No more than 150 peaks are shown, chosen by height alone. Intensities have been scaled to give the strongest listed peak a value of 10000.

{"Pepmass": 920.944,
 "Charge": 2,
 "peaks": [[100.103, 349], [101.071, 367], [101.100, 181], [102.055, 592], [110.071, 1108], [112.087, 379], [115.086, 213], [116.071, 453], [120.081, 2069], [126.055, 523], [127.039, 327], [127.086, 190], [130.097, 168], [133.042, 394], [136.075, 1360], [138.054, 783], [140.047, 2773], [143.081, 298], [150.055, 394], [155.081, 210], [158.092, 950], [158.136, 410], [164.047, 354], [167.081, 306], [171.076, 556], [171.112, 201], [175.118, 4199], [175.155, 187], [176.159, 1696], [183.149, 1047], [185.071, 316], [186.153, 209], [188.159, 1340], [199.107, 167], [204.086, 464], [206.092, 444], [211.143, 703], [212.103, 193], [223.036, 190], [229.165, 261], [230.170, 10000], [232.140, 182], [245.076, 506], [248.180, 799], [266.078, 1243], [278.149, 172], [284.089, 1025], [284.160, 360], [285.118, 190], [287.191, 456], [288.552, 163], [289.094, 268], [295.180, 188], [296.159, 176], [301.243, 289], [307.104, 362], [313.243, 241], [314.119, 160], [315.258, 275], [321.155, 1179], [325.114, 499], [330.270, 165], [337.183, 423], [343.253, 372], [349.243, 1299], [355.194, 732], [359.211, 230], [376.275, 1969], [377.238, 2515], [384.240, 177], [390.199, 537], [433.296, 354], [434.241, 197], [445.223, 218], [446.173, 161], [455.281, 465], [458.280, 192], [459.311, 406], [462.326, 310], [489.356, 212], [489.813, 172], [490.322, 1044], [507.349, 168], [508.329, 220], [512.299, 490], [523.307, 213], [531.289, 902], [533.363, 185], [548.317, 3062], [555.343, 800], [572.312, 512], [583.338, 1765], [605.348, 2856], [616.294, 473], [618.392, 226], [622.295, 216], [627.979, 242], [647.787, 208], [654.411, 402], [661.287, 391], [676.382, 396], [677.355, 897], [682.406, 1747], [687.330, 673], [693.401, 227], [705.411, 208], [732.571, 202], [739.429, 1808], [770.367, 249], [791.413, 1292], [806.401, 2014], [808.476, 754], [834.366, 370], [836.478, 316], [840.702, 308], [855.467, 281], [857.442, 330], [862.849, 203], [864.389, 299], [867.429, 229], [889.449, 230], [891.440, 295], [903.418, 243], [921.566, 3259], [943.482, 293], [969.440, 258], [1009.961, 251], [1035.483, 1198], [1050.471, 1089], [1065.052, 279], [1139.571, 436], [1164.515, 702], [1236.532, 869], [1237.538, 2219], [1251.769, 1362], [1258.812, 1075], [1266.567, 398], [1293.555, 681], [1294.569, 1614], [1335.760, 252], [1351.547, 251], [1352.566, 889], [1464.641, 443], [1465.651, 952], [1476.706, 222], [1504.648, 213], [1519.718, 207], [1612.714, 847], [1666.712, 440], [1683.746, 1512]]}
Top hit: [+229.1629]-FLDADEDEEPIYR
Confidence: 99%
Other contenders: n/a
Matched intensity: 40%
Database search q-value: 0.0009
Source protein: Calponin-homology (CH) domain-containing protein (NEMVEDRAFT_v1g217474, A7STZ5)
Location: 914-926
Species: Nematostella vectensis
Precursor neutral mass: 1839.873 Da
Peak assignments:
- 102.055: imm E
- 112.087: imm R-NH3
- 120.081: imm F
- 136.075: imm Y
- 158.092: y1-NH3+
- 175.118: y1+
- 230.170: tag ion
- 321.155: y2-NH3+
- 349.243: a1+
- 377.238: b1+
- 434.241: y3-NH3+
- 462.326: a2+
- 490.322: b2+
- 531.289: y4-NH3+
- 548.317: y4+
- 605.348: b3+
- 676.382: b4+
- 677.355: y5+
- 791.413: b5+
- 806.401: y6+
- 903.418: y7-H2O+
- 1035.483: b7+
- 1050.471: y8+
- 1164.515: b8+
- 1236.532: y10+
- 1293.555: b9+
- 1351.547: y11+
- 1464.641: y12+

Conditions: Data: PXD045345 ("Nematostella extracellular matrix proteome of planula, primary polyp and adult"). Sample origin: Nematostella vectensis. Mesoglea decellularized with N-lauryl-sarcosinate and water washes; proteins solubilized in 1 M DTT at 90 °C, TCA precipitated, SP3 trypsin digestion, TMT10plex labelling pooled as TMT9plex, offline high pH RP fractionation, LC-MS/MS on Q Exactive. The sample: material: decellularized mesoglea (extracellular matrix). The protein sample was treated with trypsin for digestion. Measured on Q Exactive.